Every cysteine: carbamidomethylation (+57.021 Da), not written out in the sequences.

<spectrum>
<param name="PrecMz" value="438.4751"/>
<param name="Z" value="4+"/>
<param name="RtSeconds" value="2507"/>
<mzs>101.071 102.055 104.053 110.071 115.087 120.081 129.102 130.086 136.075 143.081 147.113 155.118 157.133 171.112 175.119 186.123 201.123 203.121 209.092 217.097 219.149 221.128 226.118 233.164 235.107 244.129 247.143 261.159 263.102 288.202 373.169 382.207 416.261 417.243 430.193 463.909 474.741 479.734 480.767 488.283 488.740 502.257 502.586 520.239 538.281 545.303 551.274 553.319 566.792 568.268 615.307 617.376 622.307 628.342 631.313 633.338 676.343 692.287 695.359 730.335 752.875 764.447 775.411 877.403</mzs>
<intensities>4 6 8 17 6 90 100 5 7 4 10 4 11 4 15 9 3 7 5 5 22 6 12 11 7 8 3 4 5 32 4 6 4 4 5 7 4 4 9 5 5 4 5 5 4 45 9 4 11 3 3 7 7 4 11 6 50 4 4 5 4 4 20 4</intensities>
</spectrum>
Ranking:
* VFDKEGN(+0.98)GKVMGAELR - very high
Mods: deamidation on N7
Theoretical neutral mass: 1749.8720 Da
Share of listed intensity explained: 51%
Organism: Homo sapiens
Measured neutral mass: 1749.871 Da
Order taken from the database: G6-N7, G8-K9, V10-M11
Fragment assignments:
* 175.119 = y1
* 288.202 = y2
* 417.243 = y3
* 488.283 = y4
* 545.303 = y5
* 775.411 = y7
* 480.767 = y9++
* 566.792 = y11++
* 631.313 = y12++
* 695.359 = y13++
* 463.909 = y13+++
* 752.875 = y14++
* 551.274 = y15+++
* 247.143 = b2
* 488.740 = b9++
* 622.307 = y12-H2O++
* 479.734 = b9-H2O++
* 219.149 = a2
* 186.123 = internal GK
* 235.107 = internal FD-CO
* 244.129 = internal DK
* 263.102 = internal FD
* 373.169 = internal DKE
* 430.193 = internal DKEG
* 520.239 = internal FDKE
* 102.055 = immonium E
* 104.053 = immonium M
* 120.081 = immonium F

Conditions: Sample: Homo sapiens. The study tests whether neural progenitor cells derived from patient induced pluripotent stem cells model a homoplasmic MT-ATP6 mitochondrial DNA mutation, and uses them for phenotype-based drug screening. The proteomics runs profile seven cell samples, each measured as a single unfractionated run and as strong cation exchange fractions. Sample conditions: method: strong cation exchange fractionation; extract: strong cation exchange peptide fraction; fraction: SCX fraction X. Digestion: trypsin. The fragmentation method was HCD.